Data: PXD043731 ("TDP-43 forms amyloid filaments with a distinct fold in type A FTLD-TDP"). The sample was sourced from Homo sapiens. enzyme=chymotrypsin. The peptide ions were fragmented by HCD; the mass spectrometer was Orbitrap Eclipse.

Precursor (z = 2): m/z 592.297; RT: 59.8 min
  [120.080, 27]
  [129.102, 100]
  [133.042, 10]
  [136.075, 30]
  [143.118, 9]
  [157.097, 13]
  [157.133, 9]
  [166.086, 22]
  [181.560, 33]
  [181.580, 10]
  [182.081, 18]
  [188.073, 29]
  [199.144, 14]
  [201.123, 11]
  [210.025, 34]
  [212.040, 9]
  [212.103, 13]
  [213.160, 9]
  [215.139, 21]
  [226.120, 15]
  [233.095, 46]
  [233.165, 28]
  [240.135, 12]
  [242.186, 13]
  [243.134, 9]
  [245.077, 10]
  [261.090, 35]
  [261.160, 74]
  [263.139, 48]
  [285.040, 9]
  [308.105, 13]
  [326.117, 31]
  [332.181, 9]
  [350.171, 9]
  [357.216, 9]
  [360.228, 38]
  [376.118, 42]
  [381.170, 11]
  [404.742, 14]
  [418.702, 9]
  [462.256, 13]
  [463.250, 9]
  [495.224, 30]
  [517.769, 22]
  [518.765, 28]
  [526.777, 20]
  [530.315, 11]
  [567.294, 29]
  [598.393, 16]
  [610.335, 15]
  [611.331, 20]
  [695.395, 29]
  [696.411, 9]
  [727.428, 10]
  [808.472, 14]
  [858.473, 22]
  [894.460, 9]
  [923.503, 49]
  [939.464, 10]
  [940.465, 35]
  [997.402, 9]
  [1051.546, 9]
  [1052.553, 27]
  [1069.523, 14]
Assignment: MEDLKKIC(+57.02)F, probability 0.99
Theoretical neutral mass: 1182.5777 Da
Source protein: Glucose 1,6-bisphosphate synthase (PGM2L1, Q6PCE3)
Protein positions: 240-248
Species: Homo sapiens
Observed mass: 1182.579 Da
Residues whose order the peaks leave open: K6-I7
Ion assignments:
- imm F, 120.080
- imm C(cam), 133.042
- y1, 166.086
- a2, 233.095
- b2, 261.090
- y2-H2O, 308.105
- y2, 326.117
- internal DLK, 357.216
- b3, 376.118
- y6++, 404.742
- y7++, 462.256
- y8-H2O++, 517.769
- y8++, 526.777
- internal KKIC(+57.02), 530.315
- y4, 567.294
- y5, 695.395
- y6, 808.472
- b7, 858.473
- y7, 923.503
- y8, 1052.553